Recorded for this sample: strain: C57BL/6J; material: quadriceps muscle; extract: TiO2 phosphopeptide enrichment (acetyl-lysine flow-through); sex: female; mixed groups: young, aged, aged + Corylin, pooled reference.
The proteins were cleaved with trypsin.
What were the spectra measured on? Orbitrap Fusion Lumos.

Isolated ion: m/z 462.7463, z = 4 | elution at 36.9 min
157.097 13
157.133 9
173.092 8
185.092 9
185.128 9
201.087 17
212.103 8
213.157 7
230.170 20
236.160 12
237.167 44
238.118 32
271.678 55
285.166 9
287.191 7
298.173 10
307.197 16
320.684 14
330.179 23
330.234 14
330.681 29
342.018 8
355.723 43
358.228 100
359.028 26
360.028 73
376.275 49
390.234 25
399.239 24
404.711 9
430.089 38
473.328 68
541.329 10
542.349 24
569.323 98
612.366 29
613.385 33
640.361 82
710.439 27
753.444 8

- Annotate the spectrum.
  376.275	y1 +K[TMT6plex]
473.328	y2 +P
237.167	y2^2+
404.711	y5^2+ +PAS[Phospho]
287.191	b1 +[TMT6plex]-G
358.228	b2 +A
569.323	b4 +PN
640.361	b5 +A
753.444	b6 +L
542.349	y3-H3PO4
271.678	y3-H3PO4^2+
613.385	y4-H3PO4
307.197	y4-H3PO4^2+
710.439	y5-H3PO4
355.723	y5-H3PO4^2+
399.239	y6-H3PO4^2+
330.234	a2
541.329	a4
612.366	a5
157.097	int(SP-CO)
157.133	int(AL-CO)
173.092	int(AE-CO)
185.092	int(SP)
185.128	int(AL)
201.087	int(AE)
212.103	int(PN)
230.170	tag ion

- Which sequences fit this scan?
  [TMT6plex]-GAPNALAESPAS[Phospho]PK[TMT6plex]
Estimated probability: 99%

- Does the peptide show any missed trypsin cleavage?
  No site was missed.

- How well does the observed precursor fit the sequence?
  The m/z should be 462.7472 in theory, so the error is -1.9 ppm.

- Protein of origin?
  Nascent polypeptide-associated complex subunit alpha, muscle-specific form (Naca, P70670), residues 1274 to 1287.

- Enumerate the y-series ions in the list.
  y1, y2 and y5.